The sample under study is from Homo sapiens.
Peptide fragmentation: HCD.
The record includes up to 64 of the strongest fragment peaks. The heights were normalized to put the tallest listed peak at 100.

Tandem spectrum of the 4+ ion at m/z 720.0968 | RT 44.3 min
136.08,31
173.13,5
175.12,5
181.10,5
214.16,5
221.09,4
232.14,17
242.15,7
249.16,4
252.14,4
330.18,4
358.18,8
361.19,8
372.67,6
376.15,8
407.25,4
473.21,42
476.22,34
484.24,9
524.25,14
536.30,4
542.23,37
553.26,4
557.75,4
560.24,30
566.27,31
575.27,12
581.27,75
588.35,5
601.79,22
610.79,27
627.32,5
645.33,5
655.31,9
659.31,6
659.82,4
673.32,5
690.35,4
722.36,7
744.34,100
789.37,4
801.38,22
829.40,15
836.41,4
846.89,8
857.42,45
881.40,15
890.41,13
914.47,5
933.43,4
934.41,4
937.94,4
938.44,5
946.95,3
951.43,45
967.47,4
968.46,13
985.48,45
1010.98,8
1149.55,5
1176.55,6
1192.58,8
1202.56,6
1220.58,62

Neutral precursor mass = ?
2876.358 Da, found by subtracting 1.00728 from the m/z and multiplying the difference by 4.

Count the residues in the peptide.
25 amino acid residues.

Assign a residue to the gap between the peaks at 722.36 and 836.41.
The observed gap, 114.05, agrees with the residue mass of asparagine (N), 114.04.

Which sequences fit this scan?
{"RLHEADNDPTAPPYDSIQIYGYEGR": "99%"}

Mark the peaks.
136.08  immonium Y
175.12  y1
181.10  y3(2+)
214.16  internal IQ-28
221.09  internal YG
232.14  y2
242.15  internal IQ
358.18  internal PPY
361.19  y3
372.67  y6(2+)
376.15  internal PYD
407.25  b3
473.21  internal PPYD
476.22  b8(2+)
484.24  y8-18(2+)
524.25  y4
536.30  b4
560.24  internal PPYDS
566.27  b10-18(2+)
575.27  b10(2+)
581.27  y5
601.79  b11-18(2+)
610.79  b11(2+)
627.32  internal PTAPPY
673.32  internal PPYDSI
722.36  b6
744.34  y6
789.37  b14(2+)
829.40  y14(2+)
836.41  b7
846.89  b15(2+)
857.42  y7
881.40  b16-18(2+)
890.41  b16(2+)
933.43  b8-18
934.41  b8-17
937.94  b17-18(2+)
938.44  b17-17(2+)
946.95  b17(2+)
951.43  b8
967.47  y8-18
968.46  y8-17
985.48  y8
1010.98  b18(2+)
1149.55  b10
1192.58  a11
1202.56  b11-18
1220.58  b11

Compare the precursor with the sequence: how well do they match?
m/z calculated: 720.0914. Resulting error: +7.5 ppm.